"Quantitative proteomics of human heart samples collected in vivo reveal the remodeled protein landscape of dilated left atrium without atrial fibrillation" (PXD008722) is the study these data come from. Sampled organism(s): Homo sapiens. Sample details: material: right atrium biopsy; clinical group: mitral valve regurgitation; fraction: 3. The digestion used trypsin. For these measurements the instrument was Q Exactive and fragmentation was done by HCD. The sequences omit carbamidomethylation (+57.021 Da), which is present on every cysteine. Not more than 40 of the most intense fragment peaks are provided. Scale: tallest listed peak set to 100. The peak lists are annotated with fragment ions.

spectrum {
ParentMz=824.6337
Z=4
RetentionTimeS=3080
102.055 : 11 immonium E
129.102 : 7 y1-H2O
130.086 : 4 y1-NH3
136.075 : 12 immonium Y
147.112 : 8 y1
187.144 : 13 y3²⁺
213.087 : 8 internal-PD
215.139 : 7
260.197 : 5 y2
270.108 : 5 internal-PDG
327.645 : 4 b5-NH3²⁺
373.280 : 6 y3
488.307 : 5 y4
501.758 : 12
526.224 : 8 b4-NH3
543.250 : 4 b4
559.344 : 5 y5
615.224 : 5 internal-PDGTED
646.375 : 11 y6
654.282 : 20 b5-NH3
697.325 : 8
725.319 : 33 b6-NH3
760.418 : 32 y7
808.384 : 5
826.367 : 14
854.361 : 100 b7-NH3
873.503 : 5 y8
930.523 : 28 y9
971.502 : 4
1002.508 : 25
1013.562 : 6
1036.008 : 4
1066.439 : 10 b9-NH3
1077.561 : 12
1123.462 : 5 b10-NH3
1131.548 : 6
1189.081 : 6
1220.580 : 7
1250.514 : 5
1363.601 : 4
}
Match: QREEQAEPDGTEDADKSAYLMGLNSADLLK via the M+1 peak
Probability: 90%
Chemical formula: C137H220N38O54S
Theoretical neutral mass: 3293.5358 Da
Share of listed intensity explained: 74%
Observed mass: 3294.506 Da (M+1 peak)